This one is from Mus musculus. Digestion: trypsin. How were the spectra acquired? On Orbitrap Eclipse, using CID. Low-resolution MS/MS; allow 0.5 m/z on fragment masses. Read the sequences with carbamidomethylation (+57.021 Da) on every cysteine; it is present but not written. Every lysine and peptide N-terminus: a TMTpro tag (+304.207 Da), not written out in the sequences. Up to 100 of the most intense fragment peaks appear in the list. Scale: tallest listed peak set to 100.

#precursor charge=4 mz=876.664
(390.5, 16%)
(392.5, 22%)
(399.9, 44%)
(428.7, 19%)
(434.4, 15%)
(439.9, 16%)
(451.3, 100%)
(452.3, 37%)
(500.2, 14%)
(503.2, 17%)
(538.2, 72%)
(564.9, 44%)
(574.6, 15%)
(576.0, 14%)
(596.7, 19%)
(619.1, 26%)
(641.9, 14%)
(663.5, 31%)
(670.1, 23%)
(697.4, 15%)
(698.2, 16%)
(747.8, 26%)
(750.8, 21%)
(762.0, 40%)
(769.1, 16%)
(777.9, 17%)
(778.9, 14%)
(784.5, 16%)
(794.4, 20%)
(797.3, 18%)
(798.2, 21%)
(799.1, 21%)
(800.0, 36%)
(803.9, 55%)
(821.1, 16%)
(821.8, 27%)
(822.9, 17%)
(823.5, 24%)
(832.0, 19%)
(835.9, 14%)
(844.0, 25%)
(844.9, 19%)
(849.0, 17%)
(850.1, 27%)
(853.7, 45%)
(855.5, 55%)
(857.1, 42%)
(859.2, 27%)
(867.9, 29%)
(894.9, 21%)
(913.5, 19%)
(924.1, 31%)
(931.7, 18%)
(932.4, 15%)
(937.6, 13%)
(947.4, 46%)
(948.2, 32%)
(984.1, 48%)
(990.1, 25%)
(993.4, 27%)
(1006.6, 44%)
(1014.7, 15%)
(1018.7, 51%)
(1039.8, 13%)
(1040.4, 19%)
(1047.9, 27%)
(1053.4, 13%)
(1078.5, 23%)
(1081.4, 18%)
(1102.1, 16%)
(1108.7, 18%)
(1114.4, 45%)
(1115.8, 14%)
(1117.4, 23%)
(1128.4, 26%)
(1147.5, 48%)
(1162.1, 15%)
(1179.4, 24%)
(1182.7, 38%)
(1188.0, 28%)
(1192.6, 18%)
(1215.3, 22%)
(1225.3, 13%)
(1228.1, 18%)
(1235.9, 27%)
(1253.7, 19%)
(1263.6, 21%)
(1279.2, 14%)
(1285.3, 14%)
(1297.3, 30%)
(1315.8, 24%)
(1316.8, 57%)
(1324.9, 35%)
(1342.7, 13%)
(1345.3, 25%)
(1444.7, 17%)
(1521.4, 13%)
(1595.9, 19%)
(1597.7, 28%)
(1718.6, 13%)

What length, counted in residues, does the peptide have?
The peptide has 26 residues.

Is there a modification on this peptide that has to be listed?
No modification to report.

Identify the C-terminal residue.
Lysine, written K.

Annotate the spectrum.
y1 451.3, y2 538.2, y4(2+) 399.9, y5 855.5, y7(2+) 500.2, y12(2+) 777.9, y13(2+) 821.8, y16(2+) 993.4, y21(2+) 1279.2, b5 947.4, b7 1147.5, b11(2+) 803.9, b13(2+) 932.4, b16(2+) 1114.4, b21(2+) 1324.9, b15-H2O(2+) or y17-H2O(2+) 1047.9, y1 M+1 452.3, b5 M+1 948.2

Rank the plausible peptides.
YQTSYSIDEQSQQSYDYGGSGGPYSK
Confidence: high

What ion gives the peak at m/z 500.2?
m/z 500.2 corresponds to y7(2+), i.e. the last 7 residues (SGGPYSK), charge 2+.

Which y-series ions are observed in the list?
y1, y2, y4, y5, y7, y12, y13, y16 and y21.

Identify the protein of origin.
Protein YIPF5 (Yipf5, Q9EQQ2), residues 12 to 37.